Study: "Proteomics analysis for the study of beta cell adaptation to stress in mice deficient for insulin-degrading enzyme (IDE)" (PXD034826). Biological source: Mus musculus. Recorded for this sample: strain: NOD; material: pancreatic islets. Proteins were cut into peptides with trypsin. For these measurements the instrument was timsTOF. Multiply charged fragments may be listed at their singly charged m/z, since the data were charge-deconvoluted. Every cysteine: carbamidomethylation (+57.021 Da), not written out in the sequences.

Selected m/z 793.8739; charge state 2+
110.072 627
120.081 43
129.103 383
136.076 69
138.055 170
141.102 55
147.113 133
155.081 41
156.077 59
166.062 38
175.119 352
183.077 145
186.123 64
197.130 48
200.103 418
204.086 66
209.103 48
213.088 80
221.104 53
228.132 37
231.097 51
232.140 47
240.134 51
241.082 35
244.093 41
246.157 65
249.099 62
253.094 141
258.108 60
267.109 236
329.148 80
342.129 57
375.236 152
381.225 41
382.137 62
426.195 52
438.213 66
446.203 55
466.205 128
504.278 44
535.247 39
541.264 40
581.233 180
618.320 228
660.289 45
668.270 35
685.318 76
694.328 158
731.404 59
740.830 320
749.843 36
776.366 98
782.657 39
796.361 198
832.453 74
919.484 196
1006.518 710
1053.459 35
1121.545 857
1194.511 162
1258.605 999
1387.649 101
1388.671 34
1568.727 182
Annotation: 110.072 is Imm-H, 175.119 is y1, 183.077 is b2-NH3, 200.103 is b2, 228.132 is internal LN, 244.093 is internal NE, 249.099 is internal EH-H2O, 253.094 is internal HD, 258.108 is internal QE, 267.109 is internal EH, 329.148 is b3, 375.236 is y3, 382.137 is internal EHD, 438.213 is a4, 466.205 is b4, 504.278 is y4, 581.233 is b5, 618.320 is y5, 668.270 is b6, 685.318 is y12-H2O++, 694.328 is y12++, 731.404 is y6, 749.843 is y13-NH3++, 832.453 is y7, 919.484 is y8, 1006.518 is y9, 1121.545 is y10, 1194.511 is b11-H2O, 1258.605 is y11, 1387.649 is y12
Candidates, best first:
- AQEHDSSTLNESIR (99%)
Mods: none
Formula: C63H103N21O27
Mass error: +0.0 ppm
Intensity explained: 70%
Bonds covered: 11 of 13
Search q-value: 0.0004
Source protein: Protein YIPF6 (Yipf6, Q8BR70)
Protein positions: 46-59
Species: Mus musculus
Observed mass: 1585.733 Da
Residues the ladder does not order: A1-Q2, S12-I13